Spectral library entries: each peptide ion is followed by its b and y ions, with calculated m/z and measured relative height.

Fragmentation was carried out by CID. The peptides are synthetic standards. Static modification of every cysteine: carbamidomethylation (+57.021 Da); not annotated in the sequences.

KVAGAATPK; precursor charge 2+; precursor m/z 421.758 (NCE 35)
147.113 205 y1
178.618 1 b4++
208.629 1 y4++
214.137 11 b5++
228.171 9 b2
244.147 4 y5++
244.166 4 y2
249.655 4 b6++
299.208 29 b3
300.179 10 b7++
308.177 3 y7++
345.213 3 y3
348.706 7 b8++
356.229 3 b4
416.250 188 y4
427.266 335 b5
487.287 3 y5
498.303 63 b6
544.309 8 y6
599.351 7 b7
615.346 7 y7
696.404 999 b8
714.414 379 y8

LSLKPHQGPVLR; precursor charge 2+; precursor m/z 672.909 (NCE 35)
201.123 3 b2
288.203 4 y2
314.207 6 b3
335.206 1 y6++
387.271 1 y3
402.740 1 b7++
403.735 25 y7++
431.251 1 b8++
442.302 19 b4
452.262 55 y8++
484.324 21 y4
516.309 96 y9++
529.311 2 b10++
539.355 11 b5
541.346 100 y5
572.851 64 y10++
585.853 6 b11++
616.367 41 y11++
669.404 1 y6
676.414 8 b6
804.473 36 b7
806.463 58 y7
861.494 12 b8
903.516 999 y8
958.547 1 b9
1031.611 25 y9
1057.615 7 b10
1144.695 5 y10
1170.699 27 b11
1231.727 1 y11

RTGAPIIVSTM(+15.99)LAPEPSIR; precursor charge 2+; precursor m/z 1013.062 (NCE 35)
315.178 13 b3
375.235 29 y3
386.215 41 b4
448.272 9 b9++
472.288 999 y4
483.267 21 b5
515.273 19 y9++
572.313 29 b11++
596.352 45 b6
601.330 14 y5
609.313 15 y11++
664.374 17 b13++
698.383 125 y6
709.436 42 b7
712.900 17 b14++
769.420 80 y7
771.932 3 y14++
808.504 62 b8
820.458 39 y15++
882.504 121 y8
884.487 55 y17++
895.536 17 b9
935.011 23 y18++
996.584 201 b10
1029.540 21 y9
1130.587 45 y10
1143.619 22 b11
1217.620 30 y11
1256.703 75 b12
1316.688 24 y12
1327.740 158 b13
1424.793 26 b14
1429.772 8 y13
1542.856 4 y14
1553.836 620 b15
1639.909 31 y15
1710.946 7 y16
1767.967 17 y17
1851.004 112 b18

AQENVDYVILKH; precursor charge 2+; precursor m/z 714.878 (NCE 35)
200.103 7 b2
284.172 125 y2
329.146 158 b3
397.256 265 y3
443.188 115 b4
444.253 47 y7++
493.787 21 y8++
510.340 397 y4
542.257 373 b5
550.809 146 y9++
609.408 221 y5
615.330 815 y10++
637.343 47 b11++
657.284 477 b6
679.359 193 y11++
772.472 810 y6
820.347 112 b7
887.499 999 y7
919.416 274 b8
986.567 290 y8
1032.500 274 b9
1100.610 539 y9
1145.584 302 b10
1229.652 651 y10
1273.679 167 b11